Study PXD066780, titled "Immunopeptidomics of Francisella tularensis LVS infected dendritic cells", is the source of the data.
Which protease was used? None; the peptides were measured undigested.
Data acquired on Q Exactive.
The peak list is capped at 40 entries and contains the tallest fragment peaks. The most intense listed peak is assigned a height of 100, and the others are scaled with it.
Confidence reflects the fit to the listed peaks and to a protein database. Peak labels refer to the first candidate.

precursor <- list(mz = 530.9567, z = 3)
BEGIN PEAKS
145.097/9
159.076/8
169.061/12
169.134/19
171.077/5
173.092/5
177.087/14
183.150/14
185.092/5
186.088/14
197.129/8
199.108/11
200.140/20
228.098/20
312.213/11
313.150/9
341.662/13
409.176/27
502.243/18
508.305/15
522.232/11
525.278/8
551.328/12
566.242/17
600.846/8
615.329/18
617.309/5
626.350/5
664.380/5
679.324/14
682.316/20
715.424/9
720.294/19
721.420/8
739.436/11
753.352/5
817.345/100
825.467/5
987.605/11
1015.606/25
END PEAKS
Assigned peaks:
341.662  y7++
525.278  prec-NH3+++
626.350  b6
682.316  y7
721.420  b7-H2O
739.436  b7
753.352  y8
Putative IDs: {"GIKTPEIVAPESAHAA": 0.90}
Molecular formula: C70H115N19O23; Error: +4.4 ppm; Protein match: Sphingosine-1-phosphate lyase 1 (Sgpl1, Q8R0X7); Taxon: Mus musculus; Stretches of unproven order: G1-E6, P10-A16